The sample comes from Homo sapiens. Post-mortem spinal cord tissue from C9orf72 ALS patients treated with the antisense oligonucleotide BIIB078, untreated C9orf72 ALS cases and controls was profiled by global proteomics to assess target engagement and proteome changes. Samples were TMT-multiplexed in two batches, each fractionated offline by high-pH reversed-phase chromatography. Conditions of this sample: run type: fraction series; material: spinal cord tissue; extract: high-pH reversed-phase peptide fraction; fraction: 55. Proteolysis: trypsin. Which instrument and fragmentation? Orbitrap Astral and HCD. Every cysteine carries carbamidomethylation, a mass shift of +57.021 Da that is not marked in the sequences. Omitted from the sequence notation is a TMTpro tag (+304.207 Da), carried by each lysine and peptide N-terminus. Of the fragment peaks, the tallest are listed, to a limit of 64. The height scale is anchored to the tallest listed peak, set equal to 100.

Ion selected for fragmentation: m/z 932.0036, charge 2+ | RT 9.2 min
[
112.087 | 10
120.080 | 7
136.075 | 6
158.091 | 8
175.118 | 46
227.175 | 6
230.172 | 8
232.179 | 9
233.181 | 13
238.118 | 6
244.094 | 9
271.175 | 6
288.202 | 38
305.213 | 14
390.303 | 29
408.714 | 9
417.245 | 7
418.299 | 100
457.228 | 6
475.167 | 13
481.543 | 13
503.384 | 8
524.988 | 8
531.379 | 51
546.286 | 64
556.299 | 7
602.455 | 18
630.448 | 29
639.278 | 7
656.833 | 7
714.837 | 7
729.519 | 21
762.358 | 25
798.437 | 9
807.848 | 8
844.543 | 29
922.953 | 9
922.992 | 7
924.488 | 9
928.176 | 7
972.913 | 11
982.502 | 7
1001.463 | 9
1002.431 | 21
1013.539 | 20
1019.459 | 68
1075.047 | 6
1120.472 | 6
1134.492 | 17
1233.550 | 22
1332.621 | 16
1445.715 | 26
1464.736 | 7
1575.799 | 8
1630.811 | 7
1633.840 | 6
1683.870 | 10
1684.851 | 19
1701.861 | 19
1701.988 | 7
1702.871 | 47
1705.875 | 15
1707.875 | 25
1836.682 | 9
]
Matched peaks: {"175.118": "y(1)", "288.202": "y(2)", "417.245": "y(3)", "546.286": "y(4)", "762.358": "y(6)", "1019.459": "y(8)", "1134.492": "y(9)", "1233.550": "y(10)", "1332.621": "y(11)", "1445.715": "y(12)", "418.299": "b(1)", "531.379": "b(2)", "630.448": "b(3)", "729.519": "b(4)", "844.543": "b(5)", "1575.799": "b(11)", "158.091": "y(1)-NH3", "271.175": "y(2)-NH3", "1002.431": "y(8)-NH3", "714.837": "y(12)-NH3++", "390.303": "a(1)", "503.384": "a(2)", "602.455": "a(3)", "922.992": "parent-H2O++", "244.094": "int. DQ", "475.167": "int. ETDE", "112.087": "imm R-NH3", "305.213": "tag ion"}
Ranked matches:
  LLVVDQETDEELR, 0.99
PTMs: only the fixed ones
Formula: C74[13C]7H136N18[15N]2O29
Matched intensity: 65%
Bonds covered: 10 of 12
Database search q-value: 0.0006
Taxon: Homo sapiens
Stretches of unproven order: Q6-E7, T8-D9